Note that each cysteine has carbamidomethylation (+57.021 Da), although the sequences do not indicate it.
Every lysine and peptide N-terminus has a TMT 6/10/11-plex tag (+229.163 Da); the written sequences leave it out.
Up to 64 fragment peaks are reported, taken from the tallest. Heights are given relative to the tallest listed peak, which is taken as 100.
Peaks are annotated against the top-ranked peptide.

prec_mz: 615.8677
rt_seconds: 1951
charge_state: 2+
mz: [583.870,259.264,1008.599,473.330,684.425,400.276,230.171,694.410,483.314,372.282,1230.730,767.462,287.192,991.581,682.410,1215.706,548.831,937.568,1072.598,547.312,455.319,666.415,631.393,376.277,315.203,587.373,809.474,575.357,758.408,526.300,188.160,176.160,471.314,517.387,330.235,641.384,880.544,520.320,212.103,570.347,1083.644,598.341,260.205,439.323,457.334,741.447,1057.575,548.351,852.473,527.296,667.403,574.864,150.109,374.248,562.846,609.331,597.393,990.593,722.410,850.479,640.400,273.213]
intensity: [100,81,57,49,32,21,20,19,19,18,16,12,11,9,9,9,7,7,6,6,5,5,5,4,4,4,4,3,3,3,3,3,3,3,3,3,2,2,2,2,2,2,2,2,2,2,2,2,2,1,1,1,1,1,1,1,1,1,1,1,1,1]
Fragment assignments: 583.870 -> parent-CH4SO++; 473.330 -> y2; 684.425 -> y4; 400.276 -> b2; 230.171 -> cleaved tag; 694.410 -> b5-CH4SO; 483.314 -> b3-CH4SO; 372.282 -> a2; 1230.730 -> parent; 767.462 -> y5-CH4SO; 287.192 -> b1; 547.312 -> b3; 455.319 -> y2-H2O; 666.415 -> y4-H2O; 376.277 -> y1; 587.373 -> y3; 758.408 -> b5; 880.544 -> y6-CH4SO; 570.347 -> y3-NH3; 667.403 -> y4-NH3
Hits: {"GLM[+15.9949]PNPK": 0.99}
Mods: oxidation on M3; Calculated mass: 1229.7208 Da; Precursor mass error: +0.1 ppm; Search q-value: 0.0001; Organism: Bacillus subtilis

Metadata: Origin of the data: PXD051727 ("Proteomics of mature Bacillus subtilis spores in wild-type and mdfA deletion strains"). Origin (species): Bacillus subtilis PY79. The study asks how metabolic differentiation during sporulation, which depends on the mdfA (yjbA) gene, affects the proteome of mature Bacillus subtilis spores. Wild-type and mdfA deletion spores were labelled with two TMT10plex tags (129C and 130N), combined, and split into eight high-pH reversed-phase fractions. Sample conditions: strain: PY79; material: mature spores; extract: high pH reversed-phase peptide fraction; fraction: 5. Protease: trypsin. Instrument = Orbitrap Fusion.